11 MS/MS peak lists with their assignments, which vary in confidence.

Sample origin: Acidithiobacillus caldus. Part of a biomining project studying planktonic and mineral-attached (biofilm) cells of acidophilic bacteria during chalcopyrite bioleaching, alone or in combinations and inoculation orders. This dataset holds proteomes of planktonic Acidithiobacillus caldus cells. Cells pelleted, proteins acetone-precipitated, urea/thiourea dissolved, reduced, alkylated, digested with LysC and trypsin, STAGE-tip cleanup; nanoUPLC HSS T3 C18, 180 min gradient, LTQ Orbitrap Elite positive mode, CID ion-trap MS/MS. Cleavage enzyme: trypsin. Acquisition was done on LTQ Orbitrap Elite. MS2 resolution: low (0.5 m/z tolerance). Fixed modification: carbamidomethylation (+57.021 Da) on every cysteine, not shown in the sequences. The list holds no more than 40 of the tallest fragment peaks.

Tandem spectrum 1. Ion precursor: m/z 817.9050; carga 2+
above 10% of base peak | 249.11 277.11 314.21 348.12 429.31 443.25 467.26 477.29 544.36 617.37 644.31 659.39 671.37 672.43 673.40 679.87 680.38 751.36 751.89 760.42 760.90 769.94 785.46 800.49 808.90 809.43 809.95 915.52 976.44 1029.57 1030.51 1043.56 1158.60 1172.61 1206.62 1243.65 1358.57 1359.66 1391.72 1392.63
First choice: YLAEQ[Deamidated]NQQTEGKKP
Estimated confidence: 45%
Other candidates: YLAEQN[Deamidated]QQTEGKKP (45%)
Too few site-determining ions to place the modification firmly.
Peak labels (first sequence): 249.11 a2; 277.11 b2; 348.12 b3; 429.31 y4; 477.29 b4; 644.31 y11++; 659.39 y6; 679.87 y12++; 760.42 b13++; 808.90 prec-H2O++; 915.52 y8; 976.44 b8; 1029.57 y9; 1158.60 y10; 1206.62 b10; 1358.57 y12; 1391.72 b12; 1392.63 b12 isotope

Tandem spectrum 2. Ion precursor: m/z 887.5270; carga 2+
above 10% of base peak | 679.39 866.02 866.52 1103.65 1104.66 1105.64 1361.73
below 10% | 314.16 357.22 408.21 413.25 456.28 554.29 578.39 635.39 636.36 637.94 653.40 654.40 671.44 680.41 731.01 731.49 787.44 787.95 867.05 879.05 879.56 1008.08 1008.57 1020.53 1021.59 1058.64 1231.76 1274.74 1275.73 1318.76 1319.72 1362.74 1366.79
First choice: unassigned

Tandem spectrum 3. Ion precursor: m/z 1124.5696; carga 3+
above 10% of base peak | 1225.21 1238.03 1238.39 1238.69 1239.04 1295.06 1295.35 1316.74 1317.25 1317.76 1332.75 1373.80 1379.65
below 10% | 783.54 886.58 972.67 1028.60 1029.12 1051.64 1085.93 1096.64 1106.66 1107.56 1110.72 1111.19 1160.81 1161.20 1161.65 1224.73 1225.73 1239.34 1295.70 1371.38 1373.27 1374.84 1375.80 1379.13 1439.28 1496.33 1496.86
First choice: YGSADMIALQTYLTSLSN[Deamidated]GMPVAVKVEGPGATK at M+1
Estimated confidence: 90%
Peak labels: 886.58 y9; 972.67 y20++; 1029.12 y21++; 1110.72 y22++; 1161.20 y23++; 1225.21 y24++; 1317.25 y26++; 1373.80 y27++; 1439.28 y28++; 1496.86 y29++

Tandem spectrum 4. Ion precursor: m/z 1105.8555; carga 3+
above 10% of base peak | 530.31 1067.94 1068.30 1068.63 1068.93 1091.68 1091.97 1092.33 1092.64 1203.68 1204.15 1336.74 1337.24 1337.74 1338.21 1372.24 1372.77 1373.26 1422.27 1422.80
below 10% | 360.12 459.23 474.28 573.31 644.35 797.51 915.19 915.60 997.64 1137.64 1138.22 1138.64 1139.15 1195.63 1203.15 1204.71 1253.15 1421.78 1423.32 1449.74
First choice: [Carbamyl]-APDFVAPAVMPNNEIQEQFHFSQYIHDK
Estimated confidence: 35%
Peak labels: 474.28 b4; 573.31 b5; 644.35 b6; 915.19 y23+++; 1068.30 y27+++; 1137.64 y18++; 1203.15 y19++; 1336.74 y22++; 1372.24 y23++; 1421.78 y24++; 1449.74 y11

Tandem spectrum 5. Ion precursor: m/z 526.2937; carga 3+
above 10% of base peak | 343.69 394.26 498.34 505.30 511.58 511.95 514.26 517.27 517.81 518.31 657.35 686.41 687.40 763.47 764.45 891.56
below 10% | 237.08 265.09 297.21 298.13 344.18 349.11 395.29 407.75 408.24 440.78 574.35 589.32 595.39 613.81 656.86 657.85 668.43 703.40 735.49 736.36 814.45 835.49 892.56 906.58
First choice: [Carbamyl]-GRGALPPAKPTGQQR
Estimated confidence: 35%
Peak labels: 297.21 b3-NH3; 343.69 y6++; 407.75 y7++; 498.34 b5; 589.32 y5; 595.39 b6; 668.43 y6-H2O; 686.41 y6; 687.40 y6 isotope; 763.47 b8; 764.45 b8 isotope; 814.45 y7; 891.56 b9; 892.56 b9 isotope

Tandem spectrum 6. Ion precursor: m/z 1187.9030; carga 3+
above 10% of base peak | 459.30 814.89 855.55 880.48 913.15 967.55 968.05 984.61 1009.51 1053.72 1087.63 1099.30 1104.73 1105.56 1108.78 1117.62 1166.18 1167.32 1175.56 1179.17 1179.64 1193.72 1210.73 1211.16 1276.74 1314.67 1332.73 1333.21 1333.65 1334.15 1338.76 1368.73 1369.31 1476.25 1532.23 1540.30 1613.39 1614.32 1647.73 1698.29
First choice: APVSQQTNAN[Deamidated]LQQGTSTTTTQEVAGTGHWIDYR
Estimated confidence: 20%
Other candidates: APVSQQTNANLQQ[Deamidated]GTSTTTTQEVAGTGHWIDYR (20%); APVSQQTNANLQ[Deamidated]QGTSTTTTQEVAGTGHWIDYR (20%); APVSQQTNANLQQGTSTTTTQ[Deamidated]EVAGTGHWIDYR (15%)
Too few site-determining ions to place the modification firmly.
Peak labels (first sequence): 855.55 b17-H2O++; 880.48 b9-NH3; 913.15 y25+++; 984.61 y27+++ or a10; 1053.72 y19-H2O++; 1087.63 y9-NH3; 1104.73 y9; 1175.56 y10; 1333.21 y24++; 1368.73 y25++; 1476.25 y27++; 1540.30 y28++; 1647.73 y30++

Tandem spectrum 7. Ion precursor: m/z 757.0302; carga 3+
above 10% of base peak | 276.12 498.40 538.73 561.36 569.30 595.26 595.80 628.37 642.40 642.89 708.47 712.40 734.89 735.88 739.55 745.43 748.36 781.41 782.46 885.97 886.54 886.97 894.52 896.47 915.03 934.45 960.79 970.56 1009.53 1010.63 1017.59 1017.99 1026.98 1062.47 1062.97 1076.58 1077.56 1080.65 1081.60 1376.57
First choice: [Carbamyl]-VAREEGFDEIADWFETLAK
Estimated confidence: 80%
Peak labels: 538.73 b9++; 561.36 y5; 595.26 b10++; 628.37 b5; 708.47 y6; 781.41 b13++; 885.97 y15++; 894.52 y7; 1009.53 y8; 1010.63 y8 isotope; 1017.59 b17-H2O++; 1062.47 b18++; 1076.58 b9; 1077.56 b9 isotope; 1080.65 y9

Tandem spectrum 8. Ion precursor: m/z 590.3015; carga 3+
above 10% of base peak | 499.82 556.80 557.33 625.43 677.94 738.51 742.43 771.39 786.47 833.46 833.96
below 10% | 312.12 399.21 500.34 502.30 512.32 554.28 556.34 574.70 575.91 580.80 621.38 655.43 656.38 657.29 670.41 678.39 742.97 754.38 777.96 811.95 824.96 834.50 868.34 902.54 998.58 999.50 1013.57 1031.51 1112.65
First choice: MT[Dehydrated]AELENPYILLHDK
Estimated confidence: 85%
Peak labels: 399.21 y3; 499.82 y8++; 512.32 y4; 556.80 y9++; 621.38 y10++; 625.43 y5; 657.29 b6; 677.94 y11++; 738.51 y6; 742.43 y12++; 771.39 b7; 777.96 y13++; 811.95 b14++; 868.34 b8; 998.58 y8; 999.50 y8 isotope; 1013.57 b9-H2O; 1031.51 b9; 1112.65 y9

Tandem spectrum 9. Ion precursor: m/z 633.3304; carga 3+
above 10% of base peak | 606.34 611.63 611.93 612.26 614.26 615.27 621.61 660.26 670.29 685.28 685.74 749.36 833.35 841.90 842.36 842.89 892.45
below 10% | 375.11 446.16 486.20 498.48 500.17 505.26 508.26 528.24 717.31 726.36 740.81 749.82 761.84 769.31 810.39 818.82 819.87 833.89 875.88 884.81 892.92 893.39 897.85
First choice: ITGKKPM[Oxidation]AGNNVSHANNK at M+1
Estimated confidence: 98%
Peak labels: 375.11 y3; 446.16 y4; 508.26 b10++ or b15+++; 528.24 b5; 614.26 b12++; 670.29 y6; 685.74 y13++; 726.36 b14++; 749.36 y14++; 761.84 b15++; 769.31 y7; 818.82 b16++; 833.35 y16-NH3++ or y16-H2O++; 841.90 y16++; 875.88 b17++; 892.45 y17++

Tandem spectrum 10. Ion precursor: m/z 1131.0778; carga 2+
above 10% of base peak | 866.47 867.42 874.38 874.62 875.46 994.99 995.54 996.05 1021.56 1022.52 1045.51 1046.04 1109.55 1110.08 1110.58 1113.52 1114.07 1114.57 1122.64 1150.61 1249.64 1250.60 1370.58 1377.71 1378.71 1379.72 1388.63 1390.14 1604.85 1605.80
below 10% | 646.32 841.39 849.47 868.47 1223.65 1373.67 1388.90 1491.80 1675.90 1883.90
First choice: [Carbamyl]-KTPESAGGIGAVEFPMVADLTK
Estimated confidence: 25%
Other candidates: K[Carbamyl]TPESAGGIGAVEFPMVADLTK (10%)
Too few site-determining ions to place the modification firmly.
Peak labels (first sequence): 646.32 y6; 866.47 b9-H2O; 867.42 b9-NH3; 868.47 b9-NH3 isotope; 874.38 y8; 994.99 y20++; 1021.56 y9; 1022.52 y9 isotope; 1045.51 y21++; 1150.61 y10; 1223.65 b13-NH3; 1249.64 y11; 1250.60 y11 isotope; 1370.58 b14-NH3; 1377.71 y13; 1378.71 y13 isotope; 1604.85 y16; 1605.80 y16 isotope; 1675.90 y17; 1883.90 b19-NH3

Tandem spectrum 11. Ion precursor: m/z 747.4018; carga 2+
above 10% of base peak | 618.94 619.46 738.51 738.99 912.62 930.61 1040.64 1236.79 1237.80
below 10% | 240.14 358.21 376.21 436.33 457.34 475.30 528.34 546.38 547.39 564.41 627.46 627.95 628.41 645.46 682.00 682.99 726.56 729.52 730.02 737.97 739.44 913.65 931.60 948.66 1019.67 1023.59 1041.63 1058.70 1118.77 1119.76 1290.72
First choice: EKPVQGEVVAVGN[Ammonia-loss]GK
Estimated confidence: 70%
Peak labels: 240.14 b2-H2O; 358.21 y4; 436.33 b4-H2O; 457.34 y5; 528.34 y6; 564.41 b5-H2O; 618.94 y13++; 627.46 y7; 726.56 y8; 738.51 prec-H2O++; 912.62 y10; 913.65 y10 isotope; 948.66 b9-H2O; 1019.67 b10-H2O; 1023.59 y11-NH3; 1040.64 y11; 1041.63 y11 isotope; 1118.77 b11-H2O; 1236.79 y13; 1237.80 y13 isotope; 1290.72 b13